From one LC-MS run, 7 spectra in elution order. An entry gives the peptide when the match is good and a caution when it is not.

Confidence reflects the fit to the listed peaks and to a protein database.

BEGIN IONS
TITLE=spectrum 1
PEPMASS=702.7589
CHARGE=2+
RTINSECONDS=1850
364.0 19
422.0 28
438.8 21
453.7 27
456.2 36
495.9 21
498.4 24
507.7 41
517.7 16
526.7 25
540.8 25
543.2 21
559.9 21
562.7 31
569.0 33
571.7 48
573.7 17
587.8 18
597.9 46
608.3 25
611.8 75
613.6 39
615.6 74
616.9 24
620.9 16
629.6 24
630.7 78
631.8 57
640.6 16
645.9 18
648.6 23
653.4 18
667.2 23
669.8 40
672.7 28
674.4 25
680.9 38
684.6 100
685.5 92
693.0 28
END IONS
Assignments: no assignments
Potential peptides: unknown

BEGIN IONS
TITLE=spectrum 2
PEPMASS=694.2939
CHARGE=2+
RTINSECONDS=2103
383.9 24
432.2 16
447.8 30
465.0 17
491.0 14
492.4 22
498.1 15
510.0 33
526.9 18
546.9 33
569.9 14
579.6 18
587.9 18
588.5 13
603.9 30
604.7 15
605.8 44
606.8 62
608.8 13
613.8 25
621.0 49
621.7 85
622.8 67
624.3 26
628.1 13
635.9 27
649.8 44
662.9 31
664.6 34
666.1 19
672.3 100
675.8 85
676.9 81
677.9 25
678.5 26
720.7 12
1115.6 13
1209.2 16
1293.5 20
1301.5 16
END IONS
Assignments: no assignments
Potential peptides: none found

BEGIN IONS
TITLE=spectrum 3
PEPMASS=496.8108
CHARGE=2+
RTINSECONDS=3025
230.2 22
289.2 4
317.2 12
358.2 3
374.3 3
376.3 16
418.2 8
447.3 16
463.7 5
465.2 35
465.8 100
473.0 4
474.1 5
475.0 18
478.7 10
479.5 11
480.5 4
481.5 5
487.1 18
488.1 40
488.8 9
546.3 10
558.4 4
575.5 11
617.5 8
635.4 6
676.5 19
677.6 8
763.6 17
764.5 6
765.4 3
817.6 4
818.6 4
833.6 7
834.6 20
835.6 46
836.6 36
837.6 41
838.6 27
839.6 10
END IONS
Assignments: no assignments
Potential peptides: no confident match

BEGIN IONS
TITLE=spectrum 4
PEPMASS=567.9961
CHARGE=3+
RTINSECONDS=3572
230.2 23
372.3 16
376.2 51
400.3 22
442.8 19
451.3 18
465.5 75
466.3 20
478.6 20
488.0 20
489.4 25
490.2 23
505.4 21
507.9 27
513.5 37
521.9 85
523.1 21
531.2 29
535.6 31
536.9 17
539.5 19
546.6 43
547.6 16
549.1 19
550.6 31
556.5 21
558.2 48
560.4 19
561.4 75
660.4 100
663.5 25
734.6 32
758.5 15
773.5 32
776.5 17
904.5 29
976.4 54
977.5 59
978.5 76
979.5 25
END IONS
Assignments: y1 = 376.2; b2-H2O = 400.3; b6^2+ = 465.5; b7^2+ = 521.9; b3 = 531.2; y3 = 561.4; y4 = 660.4; y5 = 773.5
Potential peptides:
1) (tmt)-STLM(ox)NHLVGQK(tmt): weak, 60%

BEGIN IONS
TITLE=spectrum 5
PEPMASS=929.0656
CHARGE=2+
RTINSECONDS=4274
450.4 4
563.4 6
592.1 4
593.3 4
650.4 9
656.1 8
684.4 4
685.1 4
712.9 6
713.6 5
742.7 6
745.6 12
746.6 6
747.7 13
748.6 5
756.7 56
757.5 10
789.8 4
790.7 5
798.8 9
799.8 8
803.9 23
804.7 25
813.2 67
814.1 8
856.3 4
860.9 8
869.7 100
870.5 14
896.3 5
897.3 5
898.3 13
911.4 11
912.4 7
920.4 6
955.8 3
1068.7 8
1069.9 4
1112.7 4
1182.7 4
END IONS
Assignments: no assignments
Potential peptides: no reliable match

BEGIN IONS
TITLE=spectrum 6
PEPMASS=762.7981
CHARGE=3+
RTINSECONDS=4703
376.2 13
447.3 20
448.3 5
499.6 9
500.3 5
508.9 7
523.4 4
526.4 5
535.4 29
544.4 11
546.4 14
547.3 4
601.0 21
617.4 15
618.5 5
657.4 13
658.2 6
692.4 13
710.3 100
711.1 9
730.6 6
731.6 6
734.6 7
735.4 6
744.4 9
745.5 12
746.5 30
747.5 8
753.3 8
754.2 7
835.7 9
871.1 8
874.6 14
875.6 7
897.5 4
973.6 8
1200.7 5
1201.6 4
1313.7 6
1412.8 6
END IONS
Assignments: no assignments
Potential peptides: unassigned

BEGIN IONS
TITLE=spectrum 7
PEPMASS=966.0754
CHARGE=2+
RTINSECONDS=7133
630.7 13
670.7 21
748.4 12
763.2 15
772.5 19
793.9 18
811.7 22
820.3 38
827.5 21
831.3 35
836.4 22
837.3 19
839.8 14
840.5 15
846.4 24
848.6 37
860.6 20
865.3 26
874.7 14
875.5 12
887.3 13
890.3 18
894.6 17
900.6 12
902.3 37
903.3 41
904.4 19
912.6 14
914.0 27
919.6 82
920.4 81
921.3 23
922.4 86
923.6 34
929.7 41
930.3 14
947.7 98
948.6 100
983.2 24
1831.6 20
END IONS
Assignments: no assignments
Potential peptides: unknown

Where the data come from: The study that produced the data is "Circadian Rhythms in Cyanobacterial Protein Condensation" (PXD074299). The sample was prepared from Synechococcus elongatus PCC 7942 = FACHB-805. Conditions of this sample: strain: PCC 7942; time: dusk; extract: insoluble pellet fraction. Digestion of the proteins employed trypsin. Instrument: Orbitrap Fusion Lumos; fragmentation: CID. Fragment masses are of low resolution, good to about 0.5 m/z.